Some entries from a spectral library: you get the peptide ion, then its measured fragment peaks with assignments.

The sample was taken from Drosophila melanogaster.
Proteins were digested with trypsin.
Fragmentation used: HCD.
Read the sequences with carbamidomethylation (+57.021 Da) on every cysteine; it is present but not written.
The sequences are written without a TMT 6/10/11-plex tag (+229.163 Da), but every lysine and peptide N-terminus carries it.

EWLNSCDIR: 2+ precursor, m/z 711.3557
104.9355/5
106.1232/8
106.1249/6
106.2742/5
110.0716/5
112.0873/6 <immonium R-NH3>
115.0871/5
116.0709/6
119.4588/5
120.7463/9
138.6113/10
156.1131/9
158.0924/15 <y(1)-NH3>
159.0918/24 <immonium W>
160.7561/7
172.9799/5
175.1190/73 <y(1)>
176.1597/8
176.7249/4
185.1036/5
185.6288/5
188.1596/6
188.6646/7
201.1233/6
202.0825/9 <int. NS>
208.2844/4
213.7965/20
224.5252/6
230.1704/62 <tag ion>
240.3792/5
271.1762/12 <y(2)-NH3>
276.0643/5 <int. CD>
278.0605/4
288.1344/5
288.2029/100 <y(2)>
289.8801/5
300.1707/8 <int. WL>
301.9727/6
331.2174/22 <a(1)>
345.0867/6 <int. SCD-H2O>
352.3839/5
359.2123/37 <b(1)>
359.9074/5
363.0967/10 <int. SCD>
363.2076/4
416.2041/5
457.3527/4
488.2874/5
496.7054/5
514.4520/5
517.2978/14 <a(2)>
523.4781/6
545.2913/21 <b(2)>
554.4468/7
568.2737/5
630.3811/6 <a(3)>
658.3764/13 <b(3)>
772.4168/9 <b(4)>
859.4540/6 <b(5)>
873.2549/5
1136.6205/5
1263.5841/5
1337.3651/5
1466.0688/6
Estimated confidence: 99%

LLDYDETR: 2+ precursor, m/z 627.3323
110.0715/65
112.0872/7 <immonium R-NH3>
115.0869/7
116.0709/11
120.0810/9
136.0760/22 <immonium Y>
143.1182/12
153.0662/10
158.0927/20 <y(1)-NH3>
159.0591/7
159.0766/6
167.0818/6
171.0768/100
171.1131/10
175.1193/47 <y(1)>
185.1653/6
187.0716/11
201.1239/7
209.1401/21
219.0802/68
230.1704/62 <tag ion>
237.1350/22
246.1565/48
247.0753/9
248.1810/10
249.0531/6
268.1296/8
276.1671/24 <y(2)>
286.1404/6
300.1558/10
315.2596/17 <a(1)>
343.2550/27 <b(1)>
345.1980/9
359.2132/9
366.1784/11
376.2766/6
402.2196/9
405.2101/12 <y(3)>
411.1892/6
414.2924/35
458.2822/7
472.2986/8
485.3661/7
508.2900/7
513.3613/18
515.3047/26
536.2823/6
571.3671/19 <b(3)>
592.3318/6
600.3929/14
647.3176/7
683.3005/7 <y(5)>
684.3035/13
850.4610/11
851.4633/16
856.4202/7
873.4443/72
913.4192/6
972.5122/13
1098.5410/8
1099.5421/8
1100.5469/9
1101.5455/10
1109.5719/8
Estimated confidence: 98%

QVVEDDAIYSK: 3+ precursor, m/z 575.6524
102.0555/8 <immonium E>
106.1193/7
106.1227/8
110.0717/8
115.0870/6
119.0494/5
120.0810/12
120.7402/5
120.7443/5
124.2752/5
136.0758/73 <immonium Y>
138.6049/5
157.1337/7
158.0926/11
160.7493/8
166.4532/5
167.5624/5
175.1191/39
176.1597/10
188.1598/14
188.6577/4
214.1185/10
230.1703/100 <tag ion>
230.1767/9
231.0610/7 <int. DD>
245.3354/5
248.1806/8
255.1446/7
261.9726/12
275.4424/5
279.1892/4
301.4873/5
301.9725/10
301.9829/13
315.2595/8
319.6525/5
325.1494/5
330.2338/23 <a(1)>
342.0931/5 <int. EDD-H2O>
343.2549/5
358.2284/83 <b(1)>
360.1042/6 <int. EDD>
376.2756/40 <y(1)>
429.3026/18 <a(2)>
456.3135/6
457.2970/81 <b(2)>
463.3075/79 <y(2)>
528.3708/7 <a(3)>
556.3656/54 <b(3)>
562.3239/6
626.3715/45 <y(3)>
657.4131/7 <a(4)>
685.4089/14 <b(4)>
730.5089/4
800.4346/14 <b(5)>
814.8973/5
843.4778/8
915.4631/78 <b(6)>
986.4998/14 <b(7)>
993.5160/5
1006.4879/6
1192.7339/5
1439.2494/6
1466.1702/5
Estimated confidence: 99%

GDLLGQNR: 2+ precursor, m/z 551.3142
101.0714/15 <immonium Q>
106.1134/8
110.0718/8
112.0873/15 <immonium R-NH3>
115.0870/9
116.0710/13
120.7332/6
136.0758/7
138.5964/6
143.1181/6
158.0925/24 <y(1)-NH3>
160.7389/7
169.0609/8
175.1192/52 <y(1)>
186.0873/13 <int. GQ>
186.1530/6
188.1599/12
201.1238/7 <int. DL-CO>
212.1032/9
212.2997/6
212.3091/11
212.3128/6
212.3179/22
212.3234/10
226.0823/6
227.0663/7
229.1189/7 <int. DL>
230.1705/57 <tag ion>
230.1766/5
239.0952/8
244.0929/13
248.1003/5
248.1807/10
255.1089/15
259.1965/5 <a(1)>
272.1355/34 <y(2)-NH3>
283.1034/6
286.1400/6
287.1920/8 <b(1)>
289.1618/8 <y(2)>
299.1712/6 <int. LGQ>
301.9733/5
323.1345/6
330.2339/17
366.1408/8
376.2758/7
382.1834/6
402.2184/100 <b(2)>
423.1631/9
440.1891/11
457.2157/9 <y(4)-NH3>
474.2422/11 <y(4)>
487.3077/16 <a(3)>
515.3030/74 <b(3)>
587.3258/13 <y(5)>
600.3921/19 <a(4)>
628.3880/28 <b(4)>
683.3832/10 <y(6)-NH3>
685.4089/23 <b(5)>
700.4106/40 <y(6)>
702.4360/11
785.4714/8
943.4960/23
946.5062/11
Estimated confidence: 99%

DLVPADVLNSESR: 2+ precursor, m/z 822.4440
106.1144/8
110.0719/5
112.0873/7 <immonium R-NH3>
116.0709/4
119.1818/4
120.4721/4
120.7347/8
120.7392/6
122.0482/4
123.3664/5
132.7119/4
133.1270/4
136.0758/6
138.5944/5
138.5986/8
141.1022/4 <int. PA-CO>
143.1180/6
146.2633/4
158.0924/12 <y(1)-NH3>
160.7422/7
162.8263/5
169.0972/7 <int. PA>
175.1191/30 <y(1)>
176.1597/6
186.1529/6
188.1596/9
202.1188/7
213.1599/5 <int. LV>
230.1701/37 <tag ion>
242.5615/5
245.1245/11 <y(2)-NH3>
262.1511/24 <y(2)>
273.2125/21
284.1240/52 <int. PAD>
286.1399/7 <int. ADV>
294.7295/5
304.9265/5
345.1968/100 <b(1)>
355.1971/14
383.1923/19 <int. VPAD>
425.2025/4
430.2859/35 <a(2)>
458.2809/65 <b(2)>
471.6954/5
473.2216/5
496.2754/5 <int. PADVL>
497.5845/5
526.1910/4
529.3552/13 <a(3)>
557.3500/29 <b(3)>
585.5110/5
666.3289/6
804.4214/23 <y(7)>
840.4659/19 <b(6)>
952.8552/5
1087.5387/18 <y(10)>
Estimated confidence: 99%